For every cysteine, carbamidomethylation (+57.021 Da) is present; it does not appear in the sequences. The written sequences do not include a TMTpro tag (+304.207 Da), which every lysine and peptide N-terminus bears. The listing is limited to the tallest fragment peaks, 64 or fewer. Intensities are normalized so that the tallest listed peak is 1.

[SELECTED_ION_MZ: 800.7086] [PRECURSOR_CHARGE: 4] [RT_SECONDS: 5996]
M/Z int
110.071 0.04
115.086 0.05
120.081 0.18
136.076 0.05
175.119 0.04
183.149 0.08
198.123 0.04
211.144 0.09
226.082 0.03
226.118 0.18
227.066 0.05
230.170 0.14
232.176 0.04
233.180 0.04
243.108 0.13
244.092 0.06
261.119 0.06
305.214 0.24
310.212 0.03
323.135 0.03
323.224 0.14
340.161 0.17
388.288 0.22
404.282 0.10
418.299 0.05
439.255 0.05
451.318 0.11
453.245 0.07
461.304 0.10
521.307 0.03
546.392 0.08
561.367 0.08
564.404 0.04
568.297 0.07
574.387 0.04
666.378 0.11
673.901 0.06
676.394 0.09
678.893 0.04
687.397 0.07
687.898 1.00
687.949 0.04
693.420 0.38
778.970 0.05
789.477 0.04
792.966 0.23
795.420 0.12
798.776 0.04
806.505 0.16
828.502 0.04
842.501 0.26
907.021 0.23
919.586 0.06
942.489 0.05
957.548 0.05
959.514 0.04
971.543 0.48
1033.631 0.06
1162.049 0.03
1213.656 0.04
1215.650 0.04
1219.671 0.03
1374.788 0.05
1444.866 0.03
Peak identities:
| m/z | ion |
|---|---|
| 261.119 | y(2) +QN |
| 693.420 | y(3) +K |
| 806.505 | y(4) +I |
| 919.586 | y(5) +L |
| 1033.631 | y(6) +N |
| 404.282 | b(1) +V |
| 666.378 | b(3) +FD |
| 795.420 | b(4) +E |
| 942.489 | b(5) +F |
| 1374.788 | b(6) +K |
| 687.898 | b(6)(2+) |
| 792.966 | b(8)(2+) +PL |
| 842.501 | b(9)(2+) +V |
| 907.021 | b(10)(2+) +E |
| 971.543 | b(11)(2+) +E |
| 243.108 | y(2)-18 |
| 244.092 | y(2)-17 |
| 676.394 | y(3)-17 |
| 789.477 | y(4)-17 |
| 678.893 | b(6)-18(2+) |
| 183.149 | int PL-28 |
| 198.123 | int PQ-28 |
| 211.144 | int PL |
| 226.118 | int PQ |
| 310.212 | int PLV |
| 340.161 | int PQN |
| 439.255 | int PLVE |
| 453.245 | int PQNL |
| 546.392 | int IK |
| 561.367 | int KQ |
| 568.297 | int PLVEE |
| 120.081 | immonium F |
| 305.214 | intact tag |
Candidates, best first: {"VFDEFKPLVEEPQNLIKQN": 0.99}
PTMs: only the fixed ones
Monoisotopic mass: 3198.8110 Da
Precursor error: -1.8 ppm
Share of listed intensity explained: 74%
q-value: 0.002
Protein: Albumin (ALB, P02768)

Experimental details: This one is from Homo sapiens. The peptides result from digestion with trypsin. The instrument in this experiment was Orbitrap Exploris 480; ions were fragmented by HCD.